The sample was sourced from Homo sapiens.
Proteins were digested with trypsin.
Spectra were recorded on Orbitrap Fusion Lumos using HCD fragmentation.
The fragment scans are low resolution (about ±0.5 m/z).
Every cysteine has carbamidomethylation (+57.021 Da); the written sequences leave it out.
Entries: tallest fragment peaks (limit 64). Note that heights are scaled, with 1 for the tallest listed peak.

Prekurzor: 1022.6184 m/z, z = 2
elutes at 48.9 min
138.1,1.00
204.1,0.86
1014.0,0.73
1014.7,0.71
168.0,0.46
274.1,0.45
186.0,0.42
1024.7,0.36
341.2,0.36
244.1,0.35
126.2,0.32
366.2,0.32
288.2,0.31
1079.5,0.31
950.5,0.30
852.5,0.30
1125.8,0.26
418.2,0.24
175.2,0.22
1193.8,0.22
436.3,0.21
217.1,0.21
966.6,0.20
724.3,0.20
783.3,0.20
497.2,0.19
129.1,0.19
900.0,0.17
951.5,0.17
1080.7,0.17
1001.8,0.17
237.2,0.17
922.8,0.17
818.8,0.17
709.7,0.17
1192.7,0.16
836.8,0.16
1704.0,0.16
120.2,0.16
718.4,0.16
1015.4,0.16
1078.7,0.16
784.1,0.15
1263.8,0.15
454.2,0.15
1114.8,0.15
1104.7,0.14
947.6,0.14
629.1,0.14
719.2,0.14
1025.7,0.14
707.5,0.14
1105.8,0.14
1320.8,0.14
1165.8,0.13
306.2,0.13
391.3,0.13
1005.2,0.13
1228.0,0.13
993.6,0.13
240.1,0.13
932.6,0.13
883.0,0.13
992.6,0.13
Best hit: LARPAKLSELIQPLPLER 90%
Chemical formula: C93H162N26O25
Precursor mass error: +0.9 ppm
Bond coverage: 7 of 17
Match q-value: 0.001
Protein match: Kallikrein-6 (KLK6, Q92876)
Residues: 112-129
Taxon: Homo sapiens
Neutral mass: 2043.222 Da
Residues whose order the peaks leave open: L1-R3, P4-E9, L14-E17
Peak assignments: 175.2 (y(1)+), 341.2 (b(3)+), 497.2 (y(4)-NH3+), 707.5 (y(6)-NH3+), 709.7 (b(13)++), 724.3 (y(6)+), 852.5 (y(7)+), 947.6 (y(8)-H2O+), 966.6 (b(9)+), 1014.0 (precursor-H2O++), 1078.7 (y(9)+), 1079.5 (b(10)+), 1080.7 (b(10)+ iso1), 1192.7 (b(11)+), 1320.8 (b(12)+), 1704.0 (y(15)+)